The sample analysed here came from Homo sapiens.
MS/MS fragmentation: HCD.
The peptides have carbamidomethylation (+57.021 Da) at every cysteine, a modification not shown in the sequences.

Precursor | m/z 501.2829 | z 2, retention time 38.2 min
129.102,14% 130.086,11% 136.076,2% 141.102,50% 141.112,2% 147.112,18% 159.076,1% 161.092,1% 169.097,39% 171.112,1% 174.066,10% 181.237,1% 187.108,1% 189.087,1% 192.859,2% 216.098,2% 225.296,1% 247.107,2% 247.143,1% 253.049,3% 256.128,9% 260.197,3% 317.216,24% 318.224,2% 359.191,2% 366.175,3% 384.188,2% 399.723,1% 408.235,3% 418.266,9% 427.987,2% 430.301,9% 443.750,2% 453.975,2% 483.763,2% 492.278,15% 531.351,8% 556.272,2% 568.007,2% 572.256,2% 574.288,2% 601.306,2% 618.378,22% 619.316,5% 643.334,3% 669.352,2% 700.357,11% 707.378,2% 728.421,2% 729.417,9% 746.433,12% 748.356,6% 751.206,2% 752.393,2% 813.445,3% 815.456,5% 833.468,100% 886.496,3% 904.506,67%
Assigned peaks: y1-H2O 129.10, y1-NH3 130.09, a2 141.10, y1 147.11, int AS 159.08, int ST-CO 161.09, b2 169.10, int LG 171.11, int ST 189.09, int SQ 216.10, b3 256.13, y2 260.20, y3 317.22, int STLG 359.19, b4-H2O 366.18, b4 384.19, y8-H2O^2 408.24, y4 430.30, y9-H2O^2 443.75, precursor-H2O^2 492.28, y5 531.35, b6 572.26, y6 618.38, y7-H2O 728.42, y7-NH3 729.42, y7 746.43, y8-H2O 815.46, y8 833.47, y9-H2O 886.50, y9 904.51
Candidate: PASQSTLGLK - 99%
Precursor error: -4.1 ppm | Explained intensity: 83% | Backbone bonds with an ion: 9 of 9 | Taxon: Homo sapiens | Stretches of unproven order: none